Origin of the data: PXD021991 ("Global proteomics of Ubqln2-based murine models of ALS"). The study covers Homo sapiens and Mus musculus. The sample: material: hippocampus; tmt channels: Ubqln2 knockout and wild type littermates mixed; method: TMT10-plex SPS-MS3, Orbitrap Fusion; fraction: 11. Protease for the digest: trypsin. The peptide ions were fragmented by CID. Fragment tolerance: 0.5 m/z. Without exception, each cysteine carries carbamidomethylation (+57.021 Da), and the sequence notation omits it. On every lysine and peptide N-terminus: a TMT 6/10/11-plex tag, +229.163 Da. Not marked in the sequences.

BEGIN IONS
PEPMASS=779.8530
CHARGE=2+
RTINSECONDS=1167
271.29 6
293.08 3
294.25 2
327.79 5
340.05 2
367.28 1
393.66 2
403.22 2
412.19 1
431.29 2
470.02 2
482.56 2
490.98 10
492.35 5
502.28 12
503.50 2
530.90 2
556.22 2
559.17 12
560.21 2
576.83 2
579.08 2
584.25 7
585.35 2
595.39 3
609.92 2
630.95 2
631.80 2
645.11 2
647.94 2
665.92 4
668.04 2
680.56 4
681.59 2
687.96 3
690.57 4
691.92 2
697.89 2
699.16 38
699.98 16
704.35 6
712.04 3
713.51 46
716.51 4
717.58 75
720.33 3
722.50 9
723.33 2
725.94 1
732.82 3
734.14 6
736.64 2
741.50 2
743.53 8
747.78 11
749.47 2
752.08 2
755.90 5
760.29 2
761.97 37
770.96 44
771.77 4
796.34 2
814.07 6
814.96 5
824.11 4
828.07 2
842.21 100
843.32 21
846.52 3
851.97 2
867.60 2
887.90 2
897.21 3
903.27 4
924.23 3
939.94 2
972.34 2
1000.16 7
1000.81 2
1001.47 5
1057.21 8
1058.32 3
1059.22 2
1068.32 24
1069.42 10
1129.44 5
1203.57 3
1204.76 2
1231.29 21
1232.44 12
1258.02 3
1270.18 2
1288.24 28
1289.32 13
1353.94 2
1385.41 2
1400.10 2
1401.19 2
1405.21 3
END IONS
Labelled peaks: 327.79 y3+, 490.98 y4+, 903.27 y8+, 1000.16 y9+, 1057.21 y10+, 502.28 b4+, 559.17 b5+, 842.21 b8+, 1068.32 b10+, 1231.29 b11+, 1288.24 b12+, 699.16 y6-H2O+, 824.11 b8-H2O+, 713.51 b13++ or b7+, 770.96 p-H2O++, 560.21 b5+ iso1, 699.98 y6-H2O+ iso1, 843.32 b8+ iso1, 1058.32 y10+ iso1, 1069.42 b10+ iso1, 1232.44 b11+ iso1, 1289.32 b12+ iso1
Putative peptide: GGSAGPGEPEYGHD
Chance of being right: 99%
Could also be: n/a
Mods: only the fixed ones
Calculated mass: 1557.6899 Da
Precursor error: +1.0 ppm
Share of listed intensity explained: 57%